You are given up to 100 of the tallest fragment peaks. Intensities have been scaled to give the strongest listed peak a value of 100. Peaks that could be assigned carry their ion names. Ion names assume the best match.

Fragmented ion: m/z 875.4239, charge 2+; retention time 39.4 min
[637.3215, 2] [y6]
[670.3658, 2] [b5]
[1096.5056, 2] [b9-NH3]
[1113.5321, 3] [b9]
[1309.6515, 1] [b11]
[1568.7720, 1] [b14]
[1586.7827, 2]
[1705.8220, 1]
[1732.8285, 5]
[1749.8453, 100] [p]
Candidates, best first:
1. RLREDENAEPVGTTY (prob. 0.90)
Formula: C73H116N22O28; Calculated monoisotopic mass: 1748.8329 Da; Intensity explained: 92%; Backbone bonds with an ion: 4 of 14; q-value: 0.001; Protein's organism: Homo sapiens; Residues the ladder does not order: R1-D5, E6-E9, P10-V11, G12-T14

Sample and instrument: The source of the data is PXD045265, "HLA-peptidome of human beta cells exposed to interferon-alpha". Sample source (organism): Homo sapiens. Recorded for this sample: strain: ECN90 beta-cell line; material: pancreatic beta cells; treatment: interferon-alpha; fraction: odd HPLC fractions pool. Digestion: none; peptides measured without protease treatment. Instrument: Q Exactive HF.